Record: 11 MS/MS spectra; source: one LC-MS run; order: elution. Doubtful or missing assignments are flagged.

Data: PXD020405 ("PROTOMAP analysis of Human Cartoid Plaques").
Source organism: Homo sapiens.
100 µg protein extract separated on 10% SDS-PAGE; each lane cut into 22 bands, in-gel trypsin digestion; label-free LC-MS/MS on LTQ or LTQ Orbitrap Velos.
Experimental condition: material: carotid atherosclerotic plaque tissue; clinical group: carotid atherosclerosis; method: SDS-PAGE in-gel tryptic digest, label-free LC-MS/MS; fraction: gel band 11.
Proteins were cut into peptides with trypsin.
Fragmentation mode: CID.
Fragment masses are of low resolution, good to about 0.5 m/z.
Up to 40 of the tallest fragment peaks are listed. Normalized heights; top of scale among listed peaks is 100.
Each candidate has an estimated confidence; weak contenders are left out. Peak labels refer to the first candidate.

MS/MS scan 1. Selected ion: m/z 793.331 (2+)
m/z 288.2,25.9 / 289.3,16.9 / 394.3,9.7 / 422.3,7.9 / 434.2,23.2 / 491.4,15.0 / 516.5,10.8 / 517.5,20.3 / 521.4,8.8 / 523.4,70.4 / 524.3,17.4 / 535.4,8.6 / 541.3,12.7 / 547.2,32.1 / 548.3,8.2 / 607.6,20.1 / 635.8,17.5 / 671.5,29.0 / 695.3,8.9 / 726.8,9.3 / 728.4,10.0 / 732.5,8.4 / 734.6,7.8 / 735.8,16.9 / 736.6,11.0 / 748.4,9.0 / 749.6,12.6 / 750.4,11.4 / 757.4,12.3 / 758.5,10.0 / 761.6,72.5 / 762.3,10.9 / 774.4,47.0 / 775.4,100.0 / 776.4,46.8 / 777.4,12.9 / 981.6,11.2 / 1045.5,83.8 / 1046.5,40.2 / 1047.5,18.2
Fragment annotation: 1045.5 is y8+, 523.4 is y8++, 607.6 is y10++, 635.8 is y11++, 671.5 is y12++, 735.8 is y13++, 541.3 is b6+, 288.2 is a3+, 1046.5 is y8+ isotope
Assignment: DEAGPAPPC(pam)M(ox)MHSR
Match confidence: less likely, 15%
Runners-up: DEAGPAPPC(pam)MM(ox)HSR, less likely, 15%; anything else, more likely than not, 70%
The doubt is over which residue is modified.

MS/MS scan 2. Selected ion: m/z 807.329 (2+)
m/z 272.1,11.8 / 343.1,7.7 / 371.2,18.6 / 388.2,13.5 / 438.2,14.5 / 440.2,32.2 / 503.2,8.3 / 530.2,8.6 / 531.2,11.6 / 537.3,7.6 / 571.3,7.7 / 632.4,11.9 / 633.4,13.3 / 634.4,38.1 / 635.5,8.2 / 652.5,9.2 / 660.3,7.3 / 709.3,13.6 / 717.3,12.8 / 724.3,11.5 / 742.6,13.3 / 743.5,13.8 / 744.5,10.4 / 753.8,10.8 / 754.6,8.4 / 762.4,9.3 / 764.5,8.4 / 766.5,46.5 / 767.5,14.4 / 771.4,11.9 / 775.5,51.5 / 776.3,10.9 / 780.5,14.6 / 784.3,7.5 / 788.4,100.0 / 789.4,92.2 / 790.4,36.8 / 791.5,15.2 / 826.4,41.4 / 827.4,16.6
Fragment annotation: nothing assigned
Assignment: unknown

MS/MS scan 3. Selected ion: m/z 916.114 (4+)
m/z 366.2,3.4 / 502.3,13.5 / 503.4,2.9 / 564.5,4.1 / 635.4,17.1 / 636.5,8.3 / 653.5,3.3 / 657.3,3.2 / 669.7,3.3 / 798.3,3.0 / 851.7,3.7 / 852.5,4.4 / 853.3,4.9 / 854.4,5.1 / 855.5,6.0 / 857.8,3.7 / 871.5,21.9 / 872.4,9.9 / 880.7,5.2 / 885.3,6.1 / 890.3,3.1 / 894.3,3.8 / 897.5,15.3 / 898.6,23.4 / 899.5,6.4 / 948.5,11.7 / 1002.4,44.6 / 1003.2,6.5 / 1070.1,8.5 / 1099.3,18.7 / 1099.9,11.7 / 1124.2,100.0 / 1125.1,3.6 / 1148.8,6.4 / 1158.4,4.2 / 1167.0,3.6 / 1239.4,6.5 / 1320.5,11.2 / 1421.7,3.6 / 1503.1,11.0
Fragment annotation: nothing assigned
Assignment: none found

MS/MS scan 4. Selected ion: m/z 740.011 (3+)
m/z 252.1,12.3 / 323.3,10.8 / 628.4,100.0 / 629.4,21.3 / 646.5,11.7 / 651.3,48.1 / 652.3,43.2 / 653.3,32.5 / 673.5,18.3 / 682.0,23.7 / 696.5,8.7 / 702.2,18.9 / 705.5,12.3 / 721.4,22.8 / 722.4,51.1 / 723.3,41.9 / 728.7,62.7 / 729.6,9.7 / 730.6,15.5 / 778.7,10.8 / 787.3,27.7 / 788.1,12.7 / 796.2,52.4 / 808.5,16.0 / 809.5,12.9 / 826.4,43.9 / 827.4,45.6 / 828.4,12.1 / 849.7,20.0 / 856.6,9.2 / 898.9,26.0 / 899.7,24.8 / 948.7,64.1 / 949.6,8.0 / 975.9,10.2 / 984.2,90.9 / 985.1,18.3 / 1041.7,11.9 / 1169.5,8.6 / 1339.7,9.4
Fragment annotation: 628.4 is y5+, 856.6 is y7+, 1041.7 is y9+, 705.5 is y12++, 849.7 is y14++, 898.9 is y15++, 948.7 is y16++, 984.2 is y17++, 702.2 is y18+++, 252.1 is b2+, 323.3 is b3+, 646.5 is b11++, 682.0 is b12++, 796.2 is b14++, 629.4 is y5+ isotope
Assignment: NHAVVC(cam)QGC(pam)HNAIDPEVQR
Match confidence: more likely than not, 70%
Runners-up: anything else, less likely, 30%

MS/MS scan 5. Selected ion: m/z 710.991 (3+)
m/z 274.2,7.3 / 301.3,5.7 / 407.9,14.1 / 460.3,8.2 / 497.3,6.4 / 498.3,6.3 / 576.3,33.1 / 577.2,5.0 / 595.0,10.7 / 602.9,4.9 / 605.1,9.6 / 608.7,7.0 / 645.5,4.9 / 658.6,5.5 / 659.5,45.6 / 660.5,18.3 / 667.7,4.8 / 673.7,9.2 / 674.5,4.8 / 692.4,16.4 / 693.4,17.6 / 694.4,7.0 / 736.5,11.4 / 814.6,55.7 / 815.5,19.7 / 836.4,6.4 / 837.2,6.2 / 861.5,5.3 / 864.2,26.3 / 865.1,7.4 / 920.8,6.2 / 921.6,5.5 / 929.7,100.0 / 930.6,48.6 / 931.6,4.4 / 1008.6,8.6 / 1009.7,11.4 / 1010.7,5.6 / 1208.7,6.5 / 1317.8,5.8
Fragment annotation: 460.3 is y4+, 407.9 is y7++, 736.5 is y12++, 864.2 is y14++, 576.3 is y14+++, 929.7 is y15++, 1009.7 is y16++, 673.7 is y16+++, 274.2 is b2+, 595.0 is b9++, 1317.8 is b10+, 659.5 is b10++, 836.4 is b13++, 814.6 is y7+ or y13++
Assignment: LC(cam)MVRPC(pam)EQEPEQPTDK
Match confidence: more likely than not, 70%
Runners-up: anything else, less likely, 30%

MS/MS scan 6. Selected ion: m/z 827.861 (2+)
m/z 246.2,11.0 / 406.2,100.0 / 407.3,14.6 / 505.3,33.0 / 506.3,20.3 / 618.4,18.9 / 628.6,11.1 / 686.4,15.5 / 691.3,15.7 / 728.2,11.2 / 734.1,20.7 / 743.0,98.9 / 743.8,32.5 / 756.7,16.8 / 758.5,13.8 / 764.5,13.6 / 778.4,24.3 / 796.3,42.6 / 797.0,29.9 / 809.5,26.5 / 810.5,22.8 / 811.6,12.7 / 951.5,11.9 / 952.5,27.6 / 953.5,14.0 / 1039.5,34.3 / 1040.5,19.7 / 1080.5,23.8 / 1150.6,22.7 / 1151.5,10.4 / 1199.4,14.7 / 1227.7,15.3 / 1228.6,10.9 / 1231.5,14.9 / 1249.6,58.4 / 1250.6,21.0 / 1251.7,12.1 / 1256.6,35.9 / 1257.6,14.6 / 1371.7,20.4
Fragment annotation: 246.2 is y2+, 406.2 is y3+, 505.3 is y4+, 618.4 is y5+, 778.4 is y6+, 952.5 is y7+, 1039.5 is y8+, 1199.4 is y9+, 1256.6 is y10+, 1371.7 is y11+, 686.4 is y11++, 743.0 is y12++, 1150.6 is b10+, 1249.6 is b11+, 734.1 is y12-H2O++, 1231.5 is b11-H2O+, 407.3 is y3+ isotope, 953.5 is y7+ isotope, 1040.5 is y8+ isotope, 1151.5 is b10+ isotope, 1250.6 is b11+ isotope, 1257.6 is y10+ isotope
Assignment: AVLDGC(cam)SC(pam)C(cam)LVC(cam)AR
Match confidence: highly likely, 90%
Molecular formula: C64H111N21O22S4 | Share of listed intensity explained: 65% | Protein: CCN family member 3 (CCN3, P48745) | Taxon: Homo sapiens

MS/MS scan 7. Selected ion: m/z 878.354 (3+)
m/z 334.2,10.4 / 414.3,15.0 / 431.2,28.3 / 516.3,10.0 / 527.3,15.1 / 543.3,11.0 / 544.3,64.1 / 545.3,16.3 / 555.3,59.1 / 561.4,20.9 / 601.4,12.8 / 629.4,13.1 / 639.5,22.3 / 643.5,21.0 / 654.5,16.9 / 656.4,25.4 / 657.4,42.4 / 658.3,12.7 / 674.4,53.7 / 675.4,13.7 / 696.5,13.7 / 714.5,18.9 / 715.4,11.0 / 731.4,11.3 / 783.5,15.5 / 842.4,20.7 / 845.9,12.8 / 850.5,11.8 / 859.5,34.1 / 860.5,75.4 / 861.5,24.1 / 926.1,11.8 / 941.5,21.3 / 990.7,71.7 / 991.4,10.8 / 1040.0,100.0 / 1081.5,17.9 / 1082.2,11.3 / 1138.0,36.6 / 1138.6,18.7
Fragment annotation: nothing assigned
Assignment: no peptide assigned

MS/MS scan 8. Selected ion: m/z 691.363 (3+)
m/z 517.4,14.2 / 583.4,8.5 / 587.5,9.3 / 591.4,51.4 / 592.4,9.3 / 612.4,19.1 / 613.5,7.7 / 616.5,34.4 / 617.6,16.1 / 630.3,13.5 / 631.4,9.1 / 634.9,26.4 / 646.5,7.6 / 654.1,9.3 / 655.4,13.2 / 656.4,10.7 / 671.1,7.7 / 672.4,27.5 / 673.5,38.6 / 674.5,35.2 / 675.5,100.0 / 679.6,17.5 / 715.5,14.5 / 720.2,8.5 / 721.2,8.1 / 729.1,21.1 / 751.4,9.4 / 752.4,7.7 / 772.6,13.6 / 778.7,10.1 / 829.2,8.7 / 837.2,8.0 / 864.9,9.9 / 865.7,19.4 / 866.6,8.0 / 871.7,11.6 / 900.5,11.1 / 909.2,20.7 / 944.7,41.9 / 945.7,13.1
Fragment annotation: nothing assigned
Assignment: unknown

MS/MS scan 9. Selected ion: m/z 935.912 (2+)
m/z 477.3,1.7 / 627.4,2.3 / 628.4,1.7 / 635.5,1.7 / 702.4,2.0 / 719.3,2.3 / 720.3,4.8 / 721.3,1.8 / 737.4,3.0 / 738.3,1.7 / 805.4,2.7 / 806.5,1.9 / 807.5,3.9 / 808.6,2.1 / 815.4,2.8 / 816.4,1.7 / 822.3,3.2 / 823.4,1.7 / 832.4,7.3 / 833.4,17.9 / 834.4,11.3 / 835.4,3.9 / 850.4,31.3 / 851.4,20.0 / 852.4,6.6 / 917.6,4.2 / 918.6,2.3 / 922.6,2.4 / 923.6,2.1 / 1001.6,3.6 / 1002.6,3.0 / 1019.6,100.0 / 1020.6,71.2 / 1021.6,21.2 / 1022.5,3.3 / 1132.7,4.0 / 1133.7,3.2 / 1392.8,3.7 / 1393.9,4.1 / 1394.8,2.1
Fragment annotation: 719.3 is y8-NH3+, 850.4 is y9-NH3+, 832.4 is b8-NH3+, 851.4 is y9-NH3+ isotope
Assignment: GGYDKDGRGPMTGSSGGDR at M+1
Match confidence: about even, 60%
Runners-up: anything else, about even, 40%

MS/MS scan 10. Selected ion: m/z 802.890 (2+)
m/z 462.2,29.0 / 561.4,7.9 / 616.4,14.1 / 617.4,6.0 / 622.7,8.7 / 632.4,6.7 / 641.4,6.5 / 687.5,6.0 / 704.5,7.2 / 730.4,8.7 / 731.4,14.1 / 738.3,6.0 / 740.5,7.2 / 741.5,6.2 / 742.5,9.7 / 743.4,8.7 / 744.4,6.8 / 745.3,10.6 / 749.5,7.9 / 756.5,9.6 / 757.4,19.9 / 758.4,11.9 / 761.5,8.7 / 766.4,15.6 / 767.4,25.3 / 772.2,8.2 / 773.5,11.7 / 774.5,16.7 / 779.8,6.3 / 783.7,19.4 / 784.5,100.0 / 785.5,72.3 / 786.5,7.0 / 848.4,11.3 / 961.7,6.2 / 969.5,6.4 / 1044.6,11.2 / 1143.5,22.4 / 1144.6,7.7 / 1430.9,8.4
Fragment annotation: 462.2 is y4+, 561.4 is y5+, 632.4 is y6+, 761.5 is y7+, 848.4 is y8+, 961.7 is y9+, 731.4 is y14++, 757.4 is b7+, 1044.6 is b10+, 1143.5 is b11+, 1430.9 is b14+, 740.5 is b7-NH3+, 616.4 is a6+, 758.4 is b7+ isotope, 1144.6 is b11+ isotope
Assignment: (fo)-DTVATQLSEAVDATR
Match confidence: highly likely, 85%
Runners-up: anything else, less likely, 15%
Molecular formula: C65H109N19O28 | Share of listed intensity explained: 32% | Protein: Perilipin-3 (PLIN3, O60664) | Taxon: Homo sapiens

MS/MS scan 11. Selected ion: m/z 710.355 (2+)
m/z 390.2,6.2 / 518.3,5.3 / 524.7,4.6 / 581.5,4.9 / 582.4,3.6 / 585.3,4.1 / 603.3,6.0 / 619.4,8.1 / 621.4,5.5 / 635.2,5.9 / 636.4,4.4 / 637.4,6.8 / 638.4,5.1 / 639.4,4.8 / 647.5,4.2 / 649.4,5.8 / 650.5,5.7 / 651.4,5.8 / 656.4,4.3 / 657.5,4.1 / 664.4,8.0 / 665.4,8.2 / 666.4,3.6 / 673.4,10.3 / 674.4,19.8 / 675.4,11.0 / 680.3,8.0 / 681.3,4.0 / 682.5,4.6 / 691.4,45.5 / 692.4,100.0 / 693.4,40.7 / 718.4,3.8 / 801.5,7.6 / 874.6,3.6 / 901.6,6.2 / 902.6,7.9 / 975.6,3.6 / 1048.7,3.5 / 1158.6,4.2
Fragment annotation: 390.2 is y4+, 619.4 is y6+, 718.4 is y7+, 874.6 is y9+, 975.6 is y10+, 603.3 is b5+, 801.5 is b7+, 902.6 is b8+, 1158.6 is b11+, 585.3 is b5-H2O+, 674.4 is a6+
Assignment: (fo)-MWVTGVVTQGASR
Match confidence: about even, 40%
Runners-up: anything else, about even, 60%